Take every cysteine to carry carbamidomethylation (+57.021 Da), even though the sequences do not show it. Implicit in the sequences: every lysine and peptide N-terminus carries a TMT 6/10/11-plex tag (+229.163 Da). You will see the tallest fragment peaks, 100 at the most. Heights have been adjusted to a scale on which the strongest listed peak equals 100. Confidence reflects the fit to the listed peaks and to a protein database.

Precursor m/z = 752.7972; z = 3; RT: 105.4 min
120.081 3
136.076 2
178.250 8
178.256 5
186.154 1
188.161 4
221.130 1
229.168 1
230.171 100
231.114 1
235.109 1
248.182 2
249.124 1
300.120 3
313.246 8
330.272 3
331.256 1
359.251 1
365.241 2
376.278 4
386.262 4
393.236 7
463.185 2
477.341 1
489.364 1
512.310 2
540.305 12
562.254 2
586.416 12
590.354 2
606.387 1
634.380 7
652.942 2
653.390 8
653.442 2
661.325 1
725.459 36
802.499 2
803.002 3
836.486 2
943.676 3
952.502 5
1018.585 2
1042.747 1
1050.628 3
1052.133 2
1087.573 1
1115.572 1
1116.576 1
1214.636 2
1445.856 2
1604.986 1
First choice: YFLPSDYVVKPLK
Reliability: near certain
Elemental formula: C102[13C]12H177N18[15N]3O25
Calculated monoisotopic mass: 2255.3538 Da
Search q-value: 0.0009
Species: Desulfitobacterium hafniense
Measured neutral mass: 2255.370 Da
Cleavage: one end was not made by the enzyme
Fragment ions:
mz,ion
120.08,imm F
136.08,imm Y
230.17,intact tag
300.12,int. PSD
359.25,y1-NH3+
365.24,a1+
376.28,y1+
393.24,b1+
463.19,int. PSDY
489.36,y2+
512.31,a2+
540.31,b2+
562.25,int. PSDYV
586.42,y3+
652.94,y7++
653.39,b3+
653.44,y7++ 13C
661.33,int. PSDYVV
802.50,y10++
803.00,y10++ 13C
943.68,y4+
952.50,b6+
1042.75,y5+
1087.57,a7+
1115.57,b7+
1116.58,b7+ 13C
1214.64,b8+

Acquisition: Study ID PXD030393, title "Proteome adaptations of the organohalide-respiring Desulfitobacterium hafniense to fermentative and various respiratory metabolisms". In terms of species, the sample is from Desulfitobacterium hafniense DCB-2. Conditions of this sample: strain: DCB-2; material: cells; extract: OFF-Gel peptide fraction; fraction: 11. Digestion: trypsin. Acquired on Orbitrap Fusion Lumos with HCD.